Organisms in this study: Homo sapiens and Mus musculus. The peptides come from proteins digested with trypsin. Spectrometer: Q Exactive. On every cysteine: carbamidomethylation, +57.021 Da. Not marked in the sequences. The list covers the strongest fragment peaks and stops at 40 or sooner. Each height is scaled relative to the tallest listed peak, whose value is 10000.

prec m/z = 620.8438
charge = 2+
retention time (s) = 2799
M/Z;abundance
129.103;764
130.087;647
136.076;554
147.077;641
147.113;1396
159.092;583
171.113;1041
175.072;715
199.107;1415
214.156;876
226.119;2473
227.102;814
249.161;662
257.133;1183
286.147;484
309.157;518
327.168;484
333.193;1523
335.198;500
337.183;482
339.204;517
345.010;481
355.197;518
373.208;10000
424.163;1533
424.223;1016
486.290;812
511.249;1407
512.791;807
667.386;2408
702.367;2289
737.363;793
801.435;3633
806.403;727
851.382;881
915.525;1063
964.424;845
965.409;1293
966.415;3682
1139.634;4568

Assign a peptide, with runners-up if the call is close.
  TPQLVSEIPEK | 99%

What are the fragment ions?
y1 +K 147.113, y3 +PE 373.208, y4 +I 486.290, y6 +SE 702.367, y7 +V 801.435, y10 +PQL 1139.634, b2 +TP 199.107, b3 +Q 327.168, y1-H2O 129.103, y1-NH3 130.087, y3-H2O 355.197, y9-H2O++ 512.791, b3-H2O 309.157, a2 171.113, internal PQ 226.119, internal PE 227.102, internal PQL 339.204

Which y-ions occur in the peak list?
y1, y3, y4, y6, y7 and y10.

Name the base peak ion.
m/z 373.208 is due to y3, that is, the last 3 residues (PEK), charge 1+.

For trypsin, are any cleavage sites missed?
Missed cleavages: none.

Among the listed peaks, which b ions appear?
b2 and b3.